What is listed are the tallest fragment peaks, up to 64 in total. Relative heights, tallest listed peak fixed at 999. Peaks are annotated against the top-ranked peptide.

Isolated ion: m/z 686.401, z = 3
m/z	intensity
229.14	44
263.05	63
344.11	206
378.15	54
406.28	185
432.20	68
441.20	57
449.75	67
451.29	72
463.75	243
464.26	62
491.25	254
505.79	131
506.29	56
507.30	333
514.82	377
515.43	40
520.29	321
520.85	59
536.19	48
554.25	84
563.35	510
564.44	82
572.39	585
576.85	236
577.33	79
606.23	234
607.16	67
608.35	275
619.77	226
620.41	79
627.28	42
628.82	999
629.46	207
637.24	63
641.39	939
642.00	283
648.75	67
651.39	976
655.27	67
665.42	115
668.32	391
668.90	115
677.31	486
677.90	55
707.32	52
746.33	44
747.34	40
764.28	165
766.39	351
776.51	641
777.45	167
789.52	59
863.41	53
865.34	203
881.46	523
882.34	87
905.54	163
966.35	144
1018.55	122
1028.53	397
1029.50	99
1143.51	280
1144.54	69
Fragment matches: [(451.29, "y1"), (463.75, "b6++"), (520.29, "b7++"), (576.85, "b8++"), (641.39, "b9++"), (776.51, "y4"), (777.45, "y4 M+1"), (789.52, "b5"), (905.54, "y5"), (1018.55, "y6")]
Putative IDs:
1. [TMTpro]-QGELGHLLEPDLK[TMTpro] (99%)
Calculated mass: 2056.1814 Da; Explained intensity: 22%; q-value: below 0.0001; Precursor neutral mass: 2056.181 Da

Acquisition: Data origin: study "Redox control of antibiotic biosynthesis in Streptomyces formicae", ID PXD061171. Sample from Streptomyces formicae. The peptides come from proteins digested with trypsin. Fragmentation was carried out by CID, with Orbitrap Eclipse as the instrument. MS2 resolution: low (0.5 m/z tolerance).